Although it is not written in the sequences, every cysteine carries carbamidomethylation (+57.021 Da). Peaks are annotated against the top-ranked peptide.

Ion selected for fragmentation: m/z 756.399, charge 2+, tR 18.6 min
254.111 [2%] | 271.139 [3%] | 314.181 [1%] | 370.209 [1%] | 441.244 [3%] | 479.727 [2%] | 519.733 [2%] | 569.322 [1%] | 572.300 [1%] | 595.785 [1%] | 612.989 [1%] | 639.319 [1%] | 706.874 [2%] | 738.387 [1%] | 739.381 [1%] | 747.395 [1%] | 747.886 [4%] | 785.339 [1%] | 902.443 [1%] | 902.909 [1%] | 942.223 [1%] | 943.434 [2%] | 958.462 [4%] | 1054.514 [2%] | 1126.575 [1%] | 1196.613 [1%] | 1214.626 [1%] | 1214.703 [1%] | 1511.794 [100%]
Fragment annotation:
- y_9, 958.462
- y_14^2, 706.874
- b_4, 370.209
- b_5, 441.244
- y_10-NH3, 1054.514
- y_12-NH3, 1196.613
- precursor-H2O^2, 747.395
- precursor-NH3^2, 747.886
- precursor, 1511.794
Rank 1: VAQAALGGPESARER
Probability: 90%
Molecular formula: C62H106N22O22
Explained intensity: 81%
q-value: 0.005
Taxon: Caulobacter vibrioides
Neutral mass: 1510.783 Da
Order not shown by the fragments: A2-A4, G7-R15

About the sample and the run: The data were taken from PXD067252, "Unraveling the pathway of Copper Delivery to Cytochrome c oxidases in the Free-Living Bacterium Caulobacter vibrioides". Taxonomy: Caulobacter vibrioides NA1000. The sample: strain: NA1000; material: whole cells. The sample was digested using trypsin. For these measurements the instrument was timsTOF Pro.